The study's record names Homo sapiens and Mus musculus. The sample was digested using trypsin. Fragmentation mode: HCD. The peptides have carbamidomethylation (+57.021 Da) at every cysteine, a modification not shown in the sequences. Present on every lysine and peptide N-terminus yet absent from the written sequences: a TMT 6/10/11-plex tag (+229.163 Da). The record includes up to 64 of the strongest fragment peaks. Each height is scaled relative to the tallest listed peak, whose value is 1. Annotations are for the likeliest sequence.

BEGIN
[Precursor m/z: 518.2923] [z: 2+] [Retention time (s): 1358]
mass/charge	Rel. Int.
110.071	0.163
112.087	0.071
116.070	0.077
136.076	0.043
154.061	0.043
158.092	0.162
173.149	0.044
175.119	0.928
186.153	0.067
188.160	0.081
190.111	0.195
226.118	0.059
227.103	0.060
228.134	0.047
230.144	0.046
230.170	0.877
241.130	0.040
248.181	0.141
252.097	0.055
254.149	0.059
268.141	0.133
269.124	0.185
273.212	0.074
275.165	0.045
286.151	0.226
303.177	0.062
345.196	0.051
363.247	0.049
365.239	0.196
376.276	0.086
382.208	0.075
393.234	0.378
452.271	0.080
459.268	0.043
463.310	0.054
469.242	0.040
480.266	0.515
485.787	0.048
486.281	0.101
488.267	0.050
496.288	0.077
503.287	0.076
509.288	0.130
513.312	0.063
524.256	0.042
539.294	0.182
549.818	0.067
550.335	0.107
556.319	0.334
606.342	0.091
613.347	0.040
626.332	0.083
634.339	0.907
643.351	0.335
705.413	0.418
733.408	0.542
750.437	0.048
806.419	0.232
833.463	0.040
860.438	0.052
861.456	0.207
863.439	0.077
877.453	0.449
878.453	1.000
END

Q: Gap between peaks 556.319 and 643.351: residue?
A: The match is serine (S): gap 87.032, residue mass 87.032.

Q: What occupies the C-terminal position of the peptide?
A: Arginine, symbol R.

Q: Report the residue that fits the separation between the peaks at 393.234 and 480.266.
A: Gap: 87.032 | Match: serine (S) | Residue mass: 87.032

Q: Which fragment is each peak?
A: y1 +R (175.119), y2 +Q (303.177), y4 +GV (459.268), y5 +P (556.319), y6 +S (643.351), b1 +Y (393.234), b2 +S (480.266), b4 +PG (634.339), b5 +V (733.408), y1-17 (158.092), y2-17 (286.151), y5-17 (539.294), y6-17 (626.332), a1 (365.239), a2 (452.271), a4 (606.342), a5 (705.413), precursor-18(2+) (509.288), VQ internal (228.134), PGV internal (254.149), PGVQ internal (382.208), Imm-R-17 (112.087), Imm-Y (136.076), cleaved tag (230.170)

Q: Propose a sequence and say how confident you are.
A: {"YSPGVQR": 0.99}

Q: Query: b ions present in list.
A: b1, b2, b4 and b5.

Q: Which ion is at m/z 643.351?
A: The peak at m/z 643.351 comes from y6, that is, the last 6 residues (SPGVQR), charge 1+.